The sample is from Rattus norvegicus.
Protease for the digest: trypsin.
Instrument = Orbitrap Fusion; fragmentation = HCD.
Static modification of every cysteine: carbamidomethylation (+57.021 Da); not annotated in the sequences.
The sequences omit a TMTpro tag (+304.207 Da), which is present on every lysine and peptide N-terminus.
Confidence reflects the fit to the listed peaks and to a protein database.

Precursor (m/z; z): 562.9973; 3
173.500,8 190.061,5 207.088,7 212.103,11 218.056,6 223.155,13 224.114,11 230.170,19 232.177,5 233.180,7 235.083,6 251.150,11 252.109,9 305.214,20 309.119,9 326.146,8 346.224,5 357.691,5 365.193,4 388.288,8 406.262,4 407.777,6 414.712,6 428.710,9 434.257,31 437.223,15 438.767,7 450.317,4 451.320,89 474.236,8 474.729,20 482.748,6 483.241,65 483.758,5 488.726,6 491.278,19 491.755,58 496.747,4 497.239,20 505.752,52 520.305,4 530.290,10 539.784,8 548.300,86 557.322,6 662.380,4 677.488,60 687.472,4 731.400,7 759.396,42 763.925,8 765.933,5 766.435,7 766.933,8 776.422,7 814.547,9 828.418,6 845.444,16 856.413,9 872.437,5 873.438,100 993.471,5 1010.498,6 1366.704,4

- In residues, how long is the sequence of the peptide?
  Length: 10 residues.

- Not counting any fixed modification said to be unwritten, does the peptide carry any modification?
  No, none to report.

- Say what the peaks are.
  * 451.320 = y1
* 677.488 = y3
* 814.547 = y4
* 407.777 = y4 2+
* 434.257 = b1
* 491.278 = b2
* 548.300 = b3
* 759.396 = b5
* 873.438 = b6
* 1010.498 = b7
* 505.752 = b7 2+
* 530.290 = b3-H2O
* 856.413 = b6-NH3
* 993.471 = b7-NH3
* 496.747 = b7-H2O 2+
* 497.239 = b7-NH3 2+
* 406.262 = a1
* 520.305 = a3
* 731.400 = a5
* 845.444 = a6
* 557.322 = prec-NH3 3+
* 212.103 = int(PN)
* 223.155 = int(HL-CO)
* 224.114 = int(NH-CO)
* 251.150 = int(HL)
* 252.109 = int(NH)
* 326.146 = int(PNN)
* 365.193 = int(NHL)
* 305.214 = whole tag

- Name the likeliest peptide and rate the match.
    EGGPNNHLLK | 99%

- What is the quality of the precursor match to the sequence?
  Calculation gives m/z 562.9976, hence an error of -0.5 ppm.

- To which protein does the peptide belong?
  Carboxypeptidase E (Cpe, P15087), residues 204 to 213.

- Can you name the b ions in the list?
  b1, b2, b3, b5, b6 and b7.